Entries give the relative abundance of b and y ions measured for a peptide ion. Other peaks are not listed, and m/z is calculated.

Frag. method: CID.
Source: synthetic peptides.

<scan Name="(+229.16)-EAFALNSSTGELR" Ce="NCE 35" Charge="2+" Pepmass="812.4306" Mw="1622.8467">
<mz>288.203 331.677 359.213 375.193 417.246 430.250 432.215 474.267 524.275 575.315 577.318 648.355 662.347 749.379 761.440 863.422 875.482 962.514 976.506 1047.543 1049.547 1150.594 1194.611 1207.616 1265.648 1336.658 1449.742</mz>
<relInt>42 8 42 7 5 63 4 24 6 16 79 100 29 29 78 65 48 27 47 89 12 21 55 6 73 86 18</relInt>
<assignment>"y2" "y6 2+" "b1" "y7 2+" "y3" "b2" "y8 2+" "y4" "y10 2+" "y5" "b3" "b4" "y6" "y7" "b5" "y8" "b6" "b7" "y9" "y10" "b8" "b9" "y11" "b10" "y12" "b11" "b12"</assignment>
</scan>

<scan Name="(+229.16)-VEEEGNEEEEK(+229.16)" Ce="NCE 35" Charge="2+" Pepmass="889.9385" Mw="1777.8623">
<mz>329.239 376.276 458.281 505.318 587.324 634.361 716.366 725.823 763.404 773.388 892.446 1006.489 1016.473 1063.510 1145.516 1192.553 1274.559 1321.596 1403.601 1450.638</mz>
<relInt>41 51 71 61 79 63 100 2 59 30 5 17 51 100 53 53 52 55 47 54</relInt>
<assignment>"b1" "y1" "b2" "y2" "b3" "y3" "b4" "y10 2+" "y4" "b5" "y5" "y6" "b7" "y7" "b8" "y8" "b9" "y9" "b10" "y10"</assignment>
</scan>

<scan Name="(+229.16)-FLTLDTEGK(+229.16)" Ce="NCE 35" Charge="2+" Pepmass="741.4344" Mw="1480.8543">
<mz>376.276 377.239 433.297 490.323 562.340 591.370 663.387 704.454 778.414 819.481 891.498 920.529 992.546 1049.572 1105.630 1106.593</mz>
<relInt>7 38 35 25 11 25 100 13 34 90 22 7 36 23 25 15</relInt>
<assignment>"y1" "b1" "y2" "b2" "y3" "b3" "y4" "b4" "y5" "b5" "y6" "b6" "y7" "b7" "y8" "b8"</assignment>
</scan>

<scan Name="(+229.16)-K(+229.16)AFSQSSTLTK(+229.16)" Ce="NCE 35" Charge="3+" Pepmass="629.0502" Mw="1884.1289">
<mz>294.218 329.736 376.276 389.747 403.270 433.263 446.786 477.323 497.293 510.816 540.809 554.332 587.428 590.407 597.848 614.343 648.372 658.465 691.455 704.914 755.438 778.487 805.534 865.519 892.566 993.578 1020.624 1080.610 1107.656 1194.688 1227.678 1295.736 1298.715</mz>
<relInt>3 7 21 4 17 4 15 55 20 28 9 43 5 31 42 12 28 2 27 20 17 22 4 100 4 3 3 5 2 1 1 1 2</relInt>
<assignment>"b1 2+" "b2 2+" "y1" "y5 2+" "b3 2+" "y6 2+" "b4 2+" "y2" "y7 2+" "b5 2+" "y8 2+" "b6 2+" "b1" "y3" "b7 2+" "y9 2+" "b8 2+" "b2" "y4" "b9 2+" "b10 2+" "y5" "b3" "y6" "b4" "y7" "b5" "y8" "b6" "b7" "y9" "b8" "y10"</assignment>
</scan>